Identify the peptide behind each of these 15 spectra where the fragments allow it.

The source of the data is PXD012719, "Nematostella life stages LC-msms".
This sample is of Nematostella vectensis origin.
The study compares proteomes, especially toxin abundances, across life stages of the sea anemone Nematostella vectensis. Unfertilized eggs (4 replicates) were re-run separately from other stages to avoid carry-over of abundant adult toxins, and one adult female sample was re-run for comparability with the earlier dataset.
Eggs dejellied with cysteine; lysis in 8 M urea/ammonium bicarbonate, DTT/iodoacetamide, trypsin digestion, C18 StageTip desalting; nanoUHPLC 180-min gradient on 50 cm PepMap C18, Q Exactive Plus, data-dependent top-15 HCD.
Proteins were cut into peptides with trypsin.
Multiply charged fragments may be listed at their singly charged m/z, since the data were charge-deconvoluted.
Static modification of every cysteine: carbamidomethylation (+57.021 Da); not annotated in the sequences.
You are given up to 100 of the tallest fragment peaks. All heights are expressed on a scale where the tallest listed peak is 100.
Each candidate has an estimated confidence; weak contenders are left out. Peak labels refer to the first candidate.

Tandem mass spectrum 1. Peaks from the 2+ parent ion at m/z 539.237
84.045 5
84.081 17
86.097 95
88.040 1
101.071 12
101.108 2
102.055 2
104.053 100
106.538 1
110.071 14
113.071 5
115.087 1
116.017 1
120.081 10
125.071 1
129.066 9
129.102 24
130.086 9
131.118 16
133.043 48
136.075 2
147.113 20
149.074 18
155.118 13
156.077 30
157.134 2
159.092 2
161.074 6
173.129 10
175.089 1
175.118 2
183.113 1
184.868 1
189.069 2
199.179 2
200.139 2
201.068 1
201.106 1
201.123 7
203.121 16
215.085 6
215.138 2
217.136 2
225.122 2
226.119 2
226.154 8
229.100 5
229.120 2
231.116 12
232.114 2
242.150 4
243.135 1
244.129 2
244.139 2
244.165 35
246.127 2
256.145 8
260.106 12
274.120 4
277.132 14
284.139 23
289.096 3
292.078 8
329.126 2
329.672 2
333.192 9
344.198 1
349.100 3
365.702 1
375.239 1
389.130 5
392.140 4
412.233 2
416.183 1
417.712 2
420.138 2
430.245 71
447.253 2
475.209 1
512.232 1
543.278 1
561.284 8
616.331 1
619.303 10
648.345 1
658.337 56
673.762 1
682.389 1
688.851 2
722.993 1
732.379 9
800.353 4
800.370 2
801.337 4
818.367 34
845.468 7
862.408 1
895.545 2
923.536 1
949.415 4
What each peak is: -
Sequence: no confident match

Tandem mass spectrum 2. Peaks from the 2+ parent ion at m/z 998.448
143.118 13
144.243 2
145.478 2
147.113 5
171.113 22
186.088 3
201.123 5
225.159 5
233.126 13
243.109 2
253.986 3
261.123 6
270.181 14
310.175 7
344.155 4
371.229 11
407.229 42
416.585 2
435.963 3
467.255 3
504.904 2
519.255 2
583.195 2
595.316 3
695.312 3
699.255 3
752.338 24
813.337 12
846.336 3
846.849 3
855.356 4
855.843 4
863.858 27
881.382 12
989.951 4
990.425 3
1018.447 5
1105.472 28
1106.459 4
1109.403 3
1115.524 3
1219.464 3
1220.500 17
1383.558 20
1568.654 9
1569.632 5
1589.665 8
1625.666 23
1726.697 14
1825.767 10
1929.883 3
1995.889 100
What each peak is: -
Sequence: not identified

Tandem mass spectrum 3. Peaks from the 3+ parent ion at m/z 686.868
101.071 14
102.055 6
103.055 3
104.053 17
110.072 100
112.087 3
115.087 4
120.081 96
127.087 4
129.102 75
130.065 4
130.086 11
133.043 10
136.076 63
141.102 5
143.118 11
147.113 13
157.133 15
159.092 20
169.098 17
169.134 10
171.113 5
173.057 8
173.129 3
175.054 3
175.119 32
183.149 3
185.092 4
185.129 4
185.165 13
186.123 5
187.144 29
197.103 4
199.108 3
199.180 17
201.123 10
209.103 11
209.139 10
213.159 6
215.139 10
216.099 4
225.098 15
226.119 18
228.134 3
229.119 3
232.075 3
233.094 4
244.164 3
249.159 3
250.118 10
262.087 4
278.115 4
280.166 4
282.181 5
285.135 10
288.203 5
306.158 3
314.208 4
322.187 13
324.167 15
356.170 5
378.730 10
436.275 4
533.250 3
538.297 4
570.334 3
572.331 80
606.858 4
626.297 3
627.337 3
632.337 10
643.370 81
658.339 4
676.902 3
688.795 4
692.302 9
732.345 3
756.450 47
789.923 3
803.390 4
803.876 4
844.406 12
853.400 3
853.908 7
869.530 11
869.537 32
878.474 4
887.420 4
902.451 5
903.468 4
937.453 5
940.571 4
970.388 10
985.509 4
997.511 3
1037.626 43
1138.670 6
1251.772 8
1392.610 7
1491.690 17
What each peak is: -
Sequence: no peptide assigned

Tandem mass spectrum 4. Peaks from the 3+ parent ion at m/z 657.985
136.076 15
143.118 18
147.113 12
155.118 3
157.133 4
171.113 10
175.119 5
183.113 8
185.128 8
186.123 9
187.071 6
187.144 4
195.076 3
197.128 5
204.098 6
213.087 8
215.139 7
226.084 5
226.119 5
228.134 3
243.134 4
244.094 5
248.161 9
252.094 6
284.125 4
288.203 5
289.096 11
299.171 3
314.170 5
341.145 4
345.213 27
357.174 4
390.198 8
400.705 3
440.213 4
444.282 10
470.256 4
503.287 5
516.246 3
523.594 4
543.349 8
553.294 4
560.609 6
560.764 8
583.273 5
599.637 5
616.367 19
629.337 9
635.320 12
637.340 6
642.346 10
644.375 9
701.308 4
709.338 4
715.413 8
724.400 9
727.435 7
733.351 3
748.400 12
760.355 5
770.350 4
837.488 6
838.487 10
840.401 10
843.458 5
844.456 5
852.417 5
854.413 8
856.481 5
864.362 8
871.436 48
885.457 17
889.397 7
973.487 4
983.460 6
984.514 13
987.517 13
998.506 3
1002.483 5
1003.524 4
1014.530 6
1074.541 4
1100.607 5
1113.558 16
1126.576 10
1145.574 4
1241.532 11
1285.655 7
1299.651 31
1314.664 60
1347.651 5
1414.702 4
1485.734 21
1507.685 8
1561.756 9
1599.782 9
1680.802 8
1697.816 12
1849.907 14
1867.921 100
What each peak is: -
Sequence: no reliable match

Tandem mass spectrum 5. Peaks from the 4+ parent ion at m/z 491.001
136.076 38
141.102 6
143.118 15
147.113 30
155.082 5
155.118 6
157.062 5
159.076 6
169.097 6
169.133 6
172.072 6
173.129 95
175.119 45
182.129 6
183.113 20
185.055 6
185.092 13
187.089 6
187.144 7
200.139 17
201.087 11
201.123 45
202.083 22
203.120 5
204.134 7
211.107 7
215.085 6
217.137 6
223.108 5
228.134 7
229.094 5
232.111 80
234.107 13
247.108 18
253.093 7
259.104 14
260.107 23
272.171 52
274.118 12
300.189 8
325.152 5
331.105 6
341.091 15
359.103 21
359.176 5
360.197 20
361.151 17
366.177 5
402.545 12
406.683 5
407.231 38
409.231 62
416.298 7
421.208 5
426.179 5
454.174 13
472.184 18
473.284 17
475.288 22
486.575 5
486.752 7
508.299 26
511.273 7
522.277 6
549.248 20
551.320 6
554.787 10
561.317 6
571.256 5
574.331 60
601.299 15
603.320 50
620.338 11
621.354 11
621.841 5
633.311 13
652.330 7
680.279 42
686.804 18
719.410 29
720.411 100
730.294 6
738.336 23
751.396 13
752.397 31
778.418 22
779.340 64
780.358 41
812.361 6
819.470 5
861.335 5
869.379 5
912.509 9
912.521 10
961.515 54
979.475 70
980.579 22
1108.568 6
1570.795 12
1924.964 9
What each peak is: 136.08: immonium Y, 175.12: y1, 200.14: y3-NH3^2, 274.12: b2-H2O, 402.55: y10^3, 416.30: y3, 486.58: y12^3, 511.27: y8^2, 554.79: y9^2, 601.30: b5-H2O, 603.32: y10^2, 1108.57: y9, 1570.80: y13
Sequence: QYVIDHPSYEANQIKR [long shot, 35%]

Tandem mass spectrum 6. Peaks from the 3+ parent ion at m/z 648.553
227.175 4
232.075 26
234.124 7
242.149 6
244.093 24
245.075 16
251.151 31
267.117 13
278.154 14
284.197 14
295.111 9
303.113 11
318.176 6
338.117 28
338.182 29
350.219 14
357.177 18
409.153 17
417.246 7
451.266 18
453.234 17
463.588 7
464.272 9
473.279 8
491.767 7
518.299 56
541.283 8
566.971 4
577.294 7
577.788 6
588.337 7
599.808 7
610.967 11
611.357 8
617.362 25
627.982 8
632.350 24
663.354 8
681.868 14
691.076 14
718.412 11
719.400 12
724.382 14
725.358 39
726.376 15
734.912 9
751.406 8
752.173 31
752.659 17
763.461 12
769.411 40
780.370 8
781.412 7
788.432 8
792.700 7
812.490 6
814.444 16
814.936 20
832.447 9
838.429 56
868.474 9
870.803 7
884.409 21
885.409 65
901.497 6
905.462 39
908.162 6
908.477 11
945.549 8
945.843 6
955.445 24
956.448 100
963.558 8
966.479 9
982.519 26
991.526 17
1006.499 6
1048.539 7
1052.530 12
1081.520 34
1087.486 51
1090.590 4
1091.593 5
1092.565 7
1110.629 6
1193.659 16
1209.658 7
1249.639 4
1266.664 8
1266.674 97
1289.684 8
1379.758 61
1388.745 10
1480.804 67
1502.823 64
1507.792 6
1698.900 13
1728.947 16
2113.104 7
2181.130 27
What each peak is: -
Sequence: no reliable match

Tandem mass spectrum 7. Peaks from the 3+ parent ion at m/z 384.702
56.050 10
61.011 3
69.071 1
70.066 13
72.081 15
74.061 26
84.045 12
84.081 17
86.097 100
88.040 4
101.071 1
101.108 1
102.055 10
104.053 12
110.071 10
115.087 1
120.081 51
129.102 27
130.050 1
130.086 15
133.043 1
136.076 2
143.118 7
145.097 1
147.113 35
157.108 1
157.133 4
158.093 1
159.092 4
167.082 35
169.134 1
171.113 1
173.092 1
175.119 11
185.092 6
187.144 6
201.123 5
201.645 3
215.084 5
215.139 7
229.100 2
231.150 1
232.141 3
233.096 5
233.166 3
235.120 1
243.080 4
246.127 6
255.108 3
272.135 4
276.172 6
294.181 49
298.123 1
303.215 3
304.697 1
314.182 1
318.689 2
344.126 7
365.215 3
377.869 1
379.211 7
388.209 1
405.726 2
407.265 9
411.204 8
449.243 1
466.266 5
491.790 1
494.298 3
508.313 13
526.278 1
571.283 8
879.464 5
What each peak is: -
Sequence: unidentified

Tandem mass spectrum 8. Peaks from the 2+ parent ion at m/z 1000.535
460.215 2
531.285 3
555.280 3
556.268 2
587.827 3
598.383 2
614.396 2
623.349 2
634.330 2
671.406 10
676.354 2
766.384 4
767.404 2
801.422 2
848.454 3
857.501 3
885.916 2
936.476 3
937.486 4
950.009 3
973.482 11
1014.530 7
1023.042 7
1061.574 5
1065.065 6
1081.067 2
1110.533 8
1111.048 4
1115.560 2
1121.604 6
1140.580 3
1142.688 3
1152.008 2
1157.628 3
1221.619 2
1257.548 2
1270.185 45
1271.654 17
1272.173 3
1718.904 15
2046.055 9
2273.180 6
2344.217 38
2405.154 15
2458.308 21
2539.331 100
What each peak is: -
Sequence: no peptide assigned

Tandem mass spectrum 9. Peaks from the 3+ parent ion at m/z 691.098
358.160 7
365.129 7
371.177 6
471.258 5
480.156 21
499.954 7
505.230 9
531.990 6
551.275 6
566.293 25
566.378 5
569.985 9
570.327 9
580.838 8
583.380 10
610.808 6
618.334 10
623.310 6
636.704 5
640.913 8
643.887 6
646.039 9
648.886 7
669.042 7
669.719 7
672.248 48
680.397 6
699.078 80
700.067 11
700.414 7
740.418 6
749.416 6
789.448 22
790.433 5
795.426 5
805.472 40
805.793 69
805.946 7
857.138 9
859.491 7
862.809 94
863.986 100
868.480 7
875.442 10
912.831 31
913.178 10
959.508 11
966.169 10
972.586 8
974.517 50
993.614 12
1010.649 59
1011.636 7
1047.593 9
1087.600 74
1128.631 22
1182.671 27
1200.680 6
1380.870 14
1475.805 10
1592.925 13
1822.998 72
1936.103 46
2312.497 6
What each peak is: -
Sequence: unassigned

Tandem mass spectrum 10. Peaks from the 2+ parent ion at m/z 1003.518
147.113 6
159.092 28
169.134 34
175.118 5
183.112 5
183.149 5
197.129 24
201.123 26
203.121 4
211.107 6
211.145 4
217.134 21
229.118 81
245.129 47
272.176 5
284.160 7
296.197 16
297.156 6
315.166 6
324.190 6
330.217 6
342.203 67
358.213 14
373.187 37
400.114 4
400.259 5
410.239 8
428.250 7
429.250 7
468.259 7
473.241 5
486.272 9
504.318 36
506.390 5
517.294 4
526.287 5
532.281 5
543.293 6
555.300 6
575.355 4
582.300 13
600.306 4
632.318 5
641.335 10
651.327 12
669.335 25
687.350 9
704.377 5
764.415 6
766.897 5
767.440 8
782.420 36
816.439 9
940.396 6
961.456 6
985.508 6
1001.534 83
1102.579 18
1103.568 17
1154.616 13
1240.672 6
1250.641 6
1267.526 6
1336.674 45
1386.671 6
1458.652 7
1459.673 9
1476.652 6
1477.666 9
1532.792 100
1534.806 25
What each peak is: -
Sequence: unidentified

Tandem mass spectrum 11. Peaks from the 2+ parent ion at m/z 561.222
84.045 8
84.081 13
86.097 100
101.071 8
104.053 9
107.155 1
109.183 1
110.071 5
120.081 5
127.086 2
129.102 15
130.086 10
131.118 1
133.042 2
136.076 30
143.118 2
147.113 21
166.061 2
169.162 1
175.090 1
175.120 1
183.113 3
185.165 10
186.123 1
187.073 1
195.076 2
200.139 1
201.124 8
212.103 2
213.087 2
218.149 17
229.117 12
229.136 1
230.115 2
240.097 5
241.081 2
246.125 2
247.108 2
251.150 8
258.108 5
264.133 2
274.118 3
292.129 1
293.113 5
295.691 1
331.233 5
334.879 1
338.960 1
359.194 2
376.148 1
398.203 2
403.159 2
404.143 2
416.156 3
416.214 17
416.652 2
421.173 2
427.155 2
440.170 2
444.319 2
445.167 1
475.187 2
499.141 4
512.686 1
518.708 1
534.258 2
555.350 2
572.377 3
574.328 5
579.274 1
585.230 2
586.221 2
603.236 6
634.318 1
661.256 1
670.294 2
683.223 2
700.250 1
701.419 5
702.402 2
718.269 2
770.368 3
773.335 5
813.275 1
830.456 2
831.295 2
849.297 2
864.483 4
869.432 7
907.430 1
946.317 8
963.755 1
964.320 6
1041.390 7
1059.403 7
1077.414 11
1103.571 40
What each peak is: -
Sequence: none found

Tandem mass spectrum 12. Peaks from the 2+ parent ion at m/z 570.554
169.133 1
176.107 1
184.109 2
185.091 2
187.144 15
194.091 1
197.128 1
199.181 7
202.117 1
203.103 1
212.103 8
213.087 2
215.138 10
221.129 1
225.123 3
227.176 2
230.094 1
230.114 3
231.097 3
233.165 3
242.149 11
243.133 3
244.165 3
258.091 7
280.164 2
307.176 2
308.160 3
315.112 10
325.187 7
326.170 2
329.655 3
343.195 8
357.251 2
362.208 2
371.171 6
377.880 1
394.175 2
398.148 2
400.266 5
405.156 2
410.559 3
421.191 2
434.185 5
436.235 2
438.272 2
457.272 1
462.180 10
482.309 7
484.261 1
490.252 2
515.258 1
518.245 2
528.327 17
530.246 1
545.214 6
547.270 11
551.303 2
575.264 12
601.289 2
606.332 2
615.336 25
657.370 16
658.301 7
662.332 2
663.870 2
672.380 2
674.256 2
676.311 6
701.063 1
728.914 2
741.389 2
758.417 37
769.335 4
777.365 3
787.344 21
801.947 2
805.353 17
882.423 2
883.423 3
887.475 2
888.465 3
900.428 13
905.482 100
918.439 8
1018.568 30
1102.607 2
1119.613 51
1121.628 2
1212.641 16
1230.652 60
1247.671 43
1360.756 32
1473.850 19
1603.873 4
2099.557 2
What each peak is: -
Sequence: unknown

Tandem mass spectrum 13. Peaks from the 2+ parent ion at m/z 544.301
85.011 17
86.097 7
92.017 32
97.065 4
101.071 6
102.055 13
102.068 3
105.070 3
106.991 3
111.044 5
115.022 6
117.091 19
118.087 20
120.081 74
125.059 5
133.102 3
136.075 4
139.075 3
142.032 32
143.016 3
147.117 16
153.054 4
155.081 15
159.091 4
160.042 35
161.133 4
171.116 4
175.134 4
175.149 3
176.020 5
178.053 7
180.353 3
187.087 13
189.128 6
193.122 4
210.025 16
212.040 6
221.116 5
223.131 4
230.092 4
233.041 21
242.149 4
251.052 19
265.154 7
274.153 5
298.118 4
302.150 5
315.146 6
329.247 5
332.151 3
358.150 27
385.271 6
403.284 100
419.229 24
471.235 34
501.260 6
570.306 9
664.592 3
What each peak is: -
Sequence: no peptide assigned

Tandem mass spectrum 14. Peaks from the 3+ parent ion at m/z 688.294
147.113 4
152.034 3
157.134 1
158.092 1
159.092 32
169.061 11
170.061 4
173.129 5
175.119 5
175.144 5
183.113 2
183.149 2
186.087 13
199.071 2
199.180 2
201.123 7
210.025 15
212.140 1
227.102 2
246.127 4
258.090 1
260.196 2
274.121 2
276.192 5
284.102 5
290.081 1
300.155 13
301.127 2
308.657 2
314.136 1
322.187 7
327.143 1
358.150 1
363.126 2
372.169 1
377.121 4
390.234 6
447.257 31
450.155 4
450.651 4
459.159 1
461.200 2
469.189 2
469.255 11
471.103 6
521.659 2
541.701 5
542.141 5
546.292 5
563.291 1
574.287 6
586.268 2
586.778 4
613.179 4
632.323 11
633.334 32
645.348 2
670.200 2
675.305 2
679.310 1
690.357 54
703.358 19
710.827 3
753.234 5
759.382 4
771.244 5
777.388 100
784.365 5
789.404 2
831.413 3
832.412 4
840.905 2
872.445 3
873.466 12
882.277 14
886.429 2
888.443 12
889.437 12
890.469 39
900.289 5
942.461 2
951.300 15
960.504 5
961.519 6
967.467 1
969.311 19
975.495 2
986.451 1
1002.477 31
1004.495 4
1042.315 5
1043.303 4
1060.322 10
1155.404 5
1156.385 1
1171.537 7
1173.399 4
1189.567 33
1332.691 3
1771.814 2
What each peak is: -
Sequence: no reliable match

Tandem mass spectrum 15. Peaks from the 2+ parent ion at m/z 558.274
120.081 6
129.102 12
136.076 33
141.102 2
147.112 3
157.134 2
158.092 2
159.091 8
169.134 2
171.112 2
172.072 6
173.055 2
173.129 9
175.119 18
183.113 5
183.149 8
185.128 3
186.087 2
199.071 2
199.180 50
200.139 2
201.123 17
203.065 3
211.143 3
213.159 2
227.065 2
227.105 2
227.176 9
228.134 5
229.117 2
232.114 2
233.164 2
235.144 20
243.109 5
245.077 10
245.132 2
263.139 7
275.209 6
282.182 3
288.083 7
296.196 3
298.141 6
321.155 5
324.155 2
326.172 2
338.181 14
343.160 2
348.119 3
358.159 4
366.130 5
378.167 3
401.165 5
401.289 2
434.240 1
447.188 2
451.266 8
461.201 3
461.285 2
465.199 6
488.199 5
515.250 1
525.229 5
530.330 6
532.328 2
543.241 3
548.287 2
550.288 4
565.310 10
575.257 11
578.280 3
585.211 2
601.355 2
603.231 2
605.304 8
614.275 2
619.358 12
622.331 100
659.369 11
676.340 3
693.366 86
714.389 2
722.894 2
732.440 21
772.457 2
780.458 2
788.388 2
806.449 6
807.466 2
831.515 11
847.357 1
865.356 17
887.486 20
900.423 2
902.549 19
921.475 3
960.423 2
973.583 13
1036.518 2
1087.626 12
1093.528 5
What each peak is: -
Sequence: unidentified